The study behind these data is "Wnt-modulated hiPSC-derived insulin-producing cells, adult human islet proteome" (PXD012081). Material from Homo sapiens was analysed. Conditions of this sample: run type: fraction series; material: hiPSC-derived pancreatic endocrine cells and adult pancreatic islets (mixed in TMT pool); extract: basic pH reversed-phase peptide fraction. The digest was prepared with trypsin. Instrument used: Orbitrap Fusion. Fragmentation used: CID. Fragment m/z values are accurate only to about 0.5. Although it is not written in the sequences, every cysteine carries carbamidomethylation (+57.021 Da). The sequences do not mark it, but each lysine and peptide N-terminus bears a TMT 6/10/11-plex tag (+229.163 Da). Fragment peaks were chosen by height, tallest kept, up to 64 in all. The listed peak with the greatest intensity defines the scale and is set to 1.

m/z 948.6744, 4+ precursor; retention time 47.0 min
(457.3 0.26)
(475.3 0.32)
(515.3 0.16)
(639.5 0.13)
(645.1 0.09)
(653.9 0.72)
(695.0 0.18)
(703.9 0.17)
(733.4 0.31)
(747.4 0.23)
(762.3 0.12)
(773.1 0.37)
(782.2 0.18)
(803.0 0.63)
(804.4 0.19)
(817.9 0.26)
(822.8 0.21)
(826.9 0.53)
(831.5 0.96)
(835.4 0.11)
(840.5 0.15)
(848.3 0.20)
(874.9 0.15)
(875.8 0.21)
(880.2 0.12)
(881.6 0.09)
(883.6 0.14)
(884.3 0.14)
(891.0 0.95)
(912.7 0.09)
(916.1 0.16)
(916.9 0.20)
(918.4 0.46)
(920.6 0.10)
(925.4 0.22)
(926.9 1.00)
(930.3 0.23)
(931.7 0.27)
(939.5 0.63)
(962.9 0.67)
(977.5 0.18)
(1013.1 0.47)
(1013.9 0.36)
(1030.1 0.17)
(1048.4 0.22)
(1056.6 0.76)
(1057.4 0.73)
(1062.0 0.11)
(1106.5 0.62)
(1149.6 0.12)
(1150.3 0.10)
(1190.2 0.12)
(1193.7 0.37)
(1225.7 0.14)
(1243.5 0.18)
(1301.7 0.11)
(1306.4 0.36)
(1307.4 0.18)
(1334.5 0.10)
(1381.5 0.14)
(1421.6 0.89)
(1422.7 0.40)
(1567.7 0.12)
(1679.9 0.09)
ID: SETSVANGSQSESSVSTPSASFEPNNTCENSQSR
Estimated confidence: highly likely
Lower-ranked matches: none close
Molecular formula: C147[13C]4H240N45[15N]O66S
Precursor error: +0.6 ppm
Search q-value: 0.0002
Protein: UBX domain-containing protein 4 (UBXN4, Q92575)
Residues: 117-150
Organism: Homo sapiens
Observed mass: 3790.668 Da
Peak assignments: y7 = 880.2, y11 = 1306.4, y11^2 = 653.9, y14^2 = 835.4, y17^2 = 962.9, y18^2 = 1013.1, y19^2 = 1056.6, y20^2 = 1106.5, y21^2 = 1150.3, y22^2 = 1193.7, y24^2 = 1301.7, b5 = 733.4, b6 = 804.4, b7 = 918.4, b12^2 = 703.9, b13^2 = 747.4, b15 = 1679.9, b15^2 = 840.5, b20^2 = 1062.0, b23^2 = 1243.5, b17-H2O^2 = 925.4, y11 iso1 = 1307.4